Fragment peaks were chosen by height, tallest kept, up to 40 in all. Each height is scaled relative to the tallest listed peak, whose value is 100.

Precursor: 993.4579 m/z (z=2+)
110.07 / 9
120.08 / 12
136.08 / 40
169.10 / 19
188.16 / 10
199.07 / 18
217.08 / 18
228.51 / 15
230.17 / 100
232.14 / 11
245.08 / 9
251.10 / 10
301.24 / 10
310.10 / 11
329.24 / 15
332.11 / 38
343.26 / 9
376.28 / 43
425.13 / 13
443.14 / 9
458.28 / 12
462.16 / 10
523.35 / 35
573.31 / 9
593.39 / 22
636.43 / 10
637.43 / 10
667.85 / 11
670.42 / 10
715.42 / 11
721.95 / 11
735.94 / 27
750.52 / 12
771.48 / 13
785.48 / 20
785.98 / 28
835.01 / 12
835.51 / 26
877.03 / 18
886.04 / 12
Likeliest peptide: (+42.01)-SSEDYGYDYDLLFK(+229.16) (strong, 90%)
Modifications: acetylation on the N-terminus and a TMT 6/10/11-plex tag on K14
Theoretical neutral mass: 1984.9145 Da
Error: -6.7 ppm
Bond coverage: 4 of 13
Measured neutral mass: 1984.901 Da
Fragment annotation: y1 376.28, y2 523.35, y3 636.43, b2 217.08, b2-H2O 199.07, b4-H2O 443.14, internal-SED 332.11, immonium F 120.08, immonium Y 136.08, intact tag 230.17

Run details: The sample under study is from Saccharomyces cerevisiae. Conditions of this sample: strain: BY4743 (diploid); material: isolated nuclei. Digestion protease: trypsin. Spectrometer: Q Exactive.